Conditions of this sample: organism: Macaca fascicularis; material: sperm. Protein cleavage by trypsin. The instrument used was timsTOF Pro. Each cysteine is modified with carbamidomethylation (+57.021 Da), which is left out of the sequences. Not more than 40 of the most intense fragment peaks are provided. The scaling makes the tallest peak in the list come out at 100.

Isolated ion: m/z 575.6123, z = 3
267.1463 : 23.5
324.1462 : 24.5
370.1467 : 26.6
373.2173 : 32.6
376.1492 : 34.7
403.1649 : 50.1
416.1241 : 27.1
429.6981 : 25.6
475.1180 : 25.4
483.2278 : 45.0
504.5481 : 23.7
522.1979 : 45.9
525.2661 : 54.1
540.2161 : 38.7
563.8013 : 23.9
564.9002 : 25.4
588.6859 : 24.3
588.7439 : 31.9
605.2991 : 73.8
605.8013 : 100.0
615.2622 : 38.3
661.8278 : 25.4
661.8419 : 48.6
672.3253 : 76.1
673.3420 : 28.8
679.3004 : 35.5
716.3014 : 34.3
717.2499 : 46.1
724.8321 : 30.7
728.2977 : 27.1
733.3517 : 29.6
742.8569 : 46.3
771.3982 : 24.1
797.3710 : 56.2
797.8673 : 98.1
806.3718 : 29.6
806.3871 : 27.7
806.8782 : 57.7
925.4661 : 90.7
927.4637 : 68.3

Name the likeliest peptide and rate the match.
- LECIHFGPVFFGSSK | 99%

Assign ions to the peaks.
mz,ion
605.8013,y11^2+ isotope
797.8673,y14-NH3^2+
925.4661,y9
672.3253,y6
605.2991,y11^2+
797.3710,y14-H2O^2+
525.2661,y5
403.1649,b3
661.8419,y12^2+
540.2161,internal ECIH
733.3517,y13-NH3^2+
806.3871,y14^2+
771.3982,y7

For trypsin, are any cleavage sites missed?
It has none.

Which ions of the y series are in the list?
y5, y6, y7, y9, y11, y12 and y14.

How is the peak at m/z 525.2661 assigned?
m/z 525.2661 is y5: the last 5 residues (FGSSK), charge 1+.